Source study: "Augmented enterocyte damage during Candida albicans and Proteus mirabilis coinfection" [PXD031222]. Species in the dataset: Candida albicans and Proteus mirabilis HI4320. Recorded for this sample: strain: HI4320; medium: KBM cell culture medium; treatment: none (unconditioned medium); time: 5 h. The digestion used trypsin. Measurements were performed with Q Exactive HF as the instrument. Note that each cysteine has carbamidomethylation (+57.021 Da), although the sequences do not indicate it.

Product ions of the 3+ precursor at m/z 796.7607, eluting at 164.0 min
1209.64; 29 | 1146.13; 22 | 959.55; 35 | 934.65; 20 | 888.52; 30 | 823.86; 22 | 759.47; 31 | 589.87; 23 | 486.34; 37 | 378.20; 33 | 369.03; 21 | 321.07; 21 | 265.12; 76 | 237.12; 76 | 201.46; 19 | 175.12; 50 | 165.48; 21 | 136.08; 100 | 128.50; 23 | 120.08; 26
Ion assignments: [(136.08, "immonium Y"), (237.12, "a2"), (265.12, "b2"), (175.12, "y1"), (486.34, "y4"), (959.55, "y9"), (378.20, "b3"), (759.47, "y7"), (888.52, "y8"), (1209.64, "y11")]
Top hit: TYLLGSTASSVVSYAESSVLVVR, 0.90
Modified residues: none | Mass error: +0.8 ppm | Source protein: Universal stress protein F (uspF, B4EVN0) | Residues: 122-144 | Measured neutral mass: 2387.260 Da